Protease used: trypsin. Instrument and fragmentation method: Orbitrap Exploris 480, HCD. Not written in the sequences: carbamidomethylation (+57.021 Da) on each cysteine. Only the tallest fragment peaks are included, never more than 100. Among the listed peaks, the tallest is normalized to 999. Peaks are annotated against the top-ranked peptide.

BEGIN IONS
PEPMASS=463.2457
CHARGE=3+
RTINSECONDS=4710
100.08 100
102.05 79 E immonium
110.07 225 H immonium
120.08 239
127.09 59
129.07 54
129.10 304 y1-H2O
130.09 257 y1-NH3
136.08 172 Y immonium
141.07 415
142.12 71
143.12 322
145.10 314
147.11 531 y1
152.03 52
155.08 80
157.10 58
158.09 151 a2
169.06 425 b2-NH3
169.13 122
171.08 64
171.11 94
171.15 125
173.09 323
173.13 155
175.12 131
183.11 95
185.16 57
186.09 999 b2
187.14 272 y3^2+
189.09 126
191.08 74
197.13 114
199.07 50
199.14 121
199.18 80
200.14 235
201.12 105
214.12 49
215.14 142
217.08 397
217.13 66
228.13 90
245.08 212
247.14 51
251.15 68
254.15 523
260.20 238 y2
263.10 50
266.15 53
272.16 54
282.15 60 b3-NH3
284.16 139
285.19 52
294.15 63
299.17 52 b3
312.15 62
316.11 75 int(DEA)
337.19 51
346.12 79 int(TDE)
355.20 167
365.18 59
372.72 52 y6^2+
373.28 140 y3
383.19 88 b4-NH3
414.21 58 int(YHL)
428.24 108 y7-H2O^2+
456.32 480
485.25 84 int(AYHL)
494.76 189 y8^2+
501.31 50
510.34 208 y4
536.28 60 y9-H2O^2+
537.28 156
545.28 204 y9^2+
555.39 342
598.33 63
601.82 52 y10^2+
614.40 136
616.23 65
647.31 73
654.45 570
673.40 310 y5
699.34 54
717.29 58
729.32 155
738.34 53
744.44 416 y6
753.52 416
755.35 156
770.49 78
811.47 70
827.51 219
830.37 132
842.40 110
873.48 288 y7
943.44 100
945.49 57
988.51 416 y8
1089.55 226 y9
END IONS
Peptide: ANLTDEAYHLIK [99%]
Modifications: none
Formula: C62H98N16O20
Matched intensity: 41%
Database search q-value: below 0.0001
Probable co-eluting peptide: ATVVVPVLK, 2+, precursor 463.31. Ions: b2 173.09, b3 272.16, y4 456.32, y5 555.39, y6 654.45, y7 753.52